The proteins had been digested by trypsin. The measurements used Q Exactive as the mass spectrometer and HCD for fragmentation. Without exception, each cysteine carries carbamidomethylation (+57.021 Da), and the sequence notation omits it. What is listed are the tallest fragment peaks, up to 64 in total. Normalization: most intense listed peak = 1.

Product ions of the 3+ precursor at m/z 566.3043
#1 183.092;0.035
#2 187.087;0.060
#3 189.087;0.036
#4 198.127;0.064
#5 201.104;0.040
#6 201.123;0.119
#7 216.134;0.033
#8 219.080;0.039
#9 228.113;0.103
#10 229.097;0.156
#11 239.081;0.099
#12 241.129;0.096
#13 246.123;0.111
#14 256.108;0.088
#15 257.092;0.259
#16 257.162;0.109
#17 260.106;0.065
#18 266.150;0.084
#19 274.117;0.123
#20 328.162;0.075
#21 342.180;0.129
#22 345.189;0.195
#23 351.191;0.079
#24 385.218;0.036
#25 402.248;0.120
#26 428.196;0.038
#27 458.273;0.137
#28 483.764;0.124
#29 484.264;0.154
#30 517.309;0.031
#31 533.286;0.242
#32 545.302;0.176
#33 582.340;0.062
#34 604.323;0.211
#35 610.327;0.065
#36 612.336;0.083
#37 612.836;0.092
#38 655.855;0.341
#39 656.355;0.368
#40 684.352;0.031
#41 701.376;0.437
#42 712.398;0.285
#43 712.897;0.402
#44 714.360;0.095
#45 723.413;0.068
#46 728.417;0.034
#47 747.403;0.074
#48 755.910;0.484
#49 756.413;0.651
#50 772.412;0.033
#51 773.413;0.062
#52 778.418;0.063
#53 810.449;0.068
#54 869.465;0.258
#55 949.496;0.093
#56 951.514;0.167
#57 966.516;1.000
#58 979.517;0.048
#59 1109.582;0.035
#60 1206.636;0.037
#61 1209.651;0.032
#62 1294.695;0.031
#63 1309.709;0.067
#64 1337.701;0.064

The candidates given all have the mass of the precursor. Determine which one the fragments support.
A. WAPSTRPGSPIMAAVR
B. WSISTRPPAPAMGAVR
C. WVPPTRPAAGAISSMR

B, that is, WSISTRPPAPAMGAVR.

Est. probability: 0.99
Marked peaks:
y10: 966.516
y15^2 M+1: 756.413
y15^2: 755.910
y7: 701.376
y14^2 M+1: 712.897
y13^2 M+1: 656.355
y13^2: 655.855
y14^2: 712.398
y9: 869.465
y5: 533.286
y6: 604.323
int. STR: 345.189
int. ISTR: 458.273
y10^2: 483.764
b2: 274.117
y4: 402.248
int. SI: 201.123
a2: 246.123
y2-NH3: 257.162
b6-NH3: 714.360
y10-NH3: 949.496
y12^2 M+1: 612.836
b2-H2O: 256.108
int. PPA: 266.150
y12^2: 612.336
y7^2: 351.191
y15-NH3^2: 747.403
int. AMG: 260.106
int. PAMGA: 428.196
y12-NH3: 1206.636
y4-NH3: 385.218
int. ST: 189.087
y8: 772.412
y7-NH3: 684.352